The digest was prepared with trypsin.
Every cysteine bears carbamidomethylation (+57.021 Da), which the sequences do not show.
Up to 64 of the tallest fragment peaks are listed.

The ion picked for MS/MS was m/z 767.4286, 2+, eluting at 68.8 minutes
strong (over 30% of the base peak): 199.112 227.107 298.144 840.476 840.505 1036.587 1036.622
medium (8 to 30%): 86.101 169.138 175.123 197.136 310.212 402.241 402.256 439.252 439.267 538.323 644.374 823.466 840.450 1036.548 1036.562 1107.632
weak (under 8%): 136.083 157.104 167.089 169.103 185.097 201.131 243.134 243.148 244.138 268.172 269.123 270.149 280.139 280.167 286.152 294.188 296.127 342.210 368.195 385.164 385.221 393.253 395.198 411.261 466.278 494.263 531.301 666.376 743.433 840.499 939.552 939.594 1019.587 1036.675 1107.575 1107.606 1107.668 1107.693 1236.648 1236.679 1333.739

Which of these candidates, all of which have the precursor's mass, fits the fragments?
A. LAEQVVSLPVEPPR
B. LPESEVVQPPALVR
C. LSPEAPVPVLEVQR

LSPEAPVPVLEVQR (C). Matched fragment ions of the b and y series: 3 for A, 2 for B and 12 for C.

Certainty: almost certain, 99%
Fragment assignments: y1+ 175.123 | b2+ 201.131 | b3-H2O+ 280.167 | y2-NH3+ 286.152 | y3-NH3+ 385.221 | y3+ 402.241 | y4+ 531.301 | y5+ 644.374 | y6+ 743.433 | y7-NH3+ 823.466 | y7+ 840.499 | y8+ 939.552 | y9-NH3+ 1019.587 | y9+ 1036.622 | y10+ 1107.668 | y11+ 1236.679 | y12+ 1333.739